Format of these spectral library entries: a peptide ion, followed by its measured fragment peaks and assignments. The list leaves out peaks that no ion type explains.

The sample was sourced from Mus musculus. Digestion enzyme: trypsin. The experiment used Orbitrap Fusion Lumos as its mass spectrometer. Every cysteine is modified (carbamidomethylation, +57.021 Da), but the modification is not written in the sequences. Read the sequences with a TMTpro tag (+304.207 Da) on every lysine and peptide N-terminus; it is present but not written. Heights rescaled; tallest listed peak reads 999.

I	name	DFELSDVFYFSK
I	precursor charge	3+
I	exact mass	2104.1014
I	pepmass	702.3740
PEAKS
120.081[572] imm F;136.075[363] imm Y;305.214[320] cleaved tag;420.241[134] b1;451.320[803] y1;538.352[357] y2;539.314[660] a2;567.310[124] b2;
685.420[309] y3;696.352[708] b3;809.435[197] b4;1011.494[999] b6;1110.562[168] b7
Confidence: high

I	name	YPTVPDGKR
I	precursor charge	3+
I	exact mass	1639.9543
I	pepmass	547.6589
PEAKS
136.075[197] imm Y;175.118[514] y1;305.214[695] cleaved tag;440.282[329] a1;468.277[896] b1;647.411[120] y3-NH3;664.441[910] y3;666.376[201] b3;
876.518[274] y5;1173.687[999] y8
Confidence: high

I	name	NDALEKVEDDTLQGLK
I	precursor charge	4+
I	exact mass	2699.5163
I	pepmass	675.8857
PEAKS
305.214[266] cleaved tag;451.319[999] y1;534.284[228] b2;562.351[90] internal EK;564.403[184] y2;605.321[465] b3;621.425[486] y3;718.405[137] b4;
731.472[117] y4-H2O;732.457[145] y4-NH3;749.484[128] y4;845.547[77] y5-NH3;1279.749[705] b6;1378.817[314] b7;1507.861[149] b8;1622.887[132] b9;
1820.949[268] b11-H2O;1838.963[161] b11
Confidence: high

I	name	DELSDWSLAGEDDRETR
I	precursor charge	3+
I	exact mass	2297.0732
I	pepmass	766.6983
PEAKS
159.091[700] imm W;175.119[497] y1;276.166[714] y2;305.214[247] cleaved tag;387.198[106] y3-H2O;405.209[314] y3;420.241[234] b1;544.283[188] y4-NH3;
549.283[481] b2;561.309[736] y4;659.310[235] y5-NH3;662.367[270] b3;676.336[407] y5;749.398[177] b4;864.425[999] b5;960.400[286] y8-NH3;
1031.437[367] y9-NH3;1119.526[201] b7-H2O;1144.521[179] y10-NH3;1161.546[89] y10;1231.551[243] y11-NH3;1416.641[94] y12-H2O;1417.633[124] y12-NH3;1434.658[858] y12;
1878.843[180] y16;2298.078[266] precursor
Confidence: high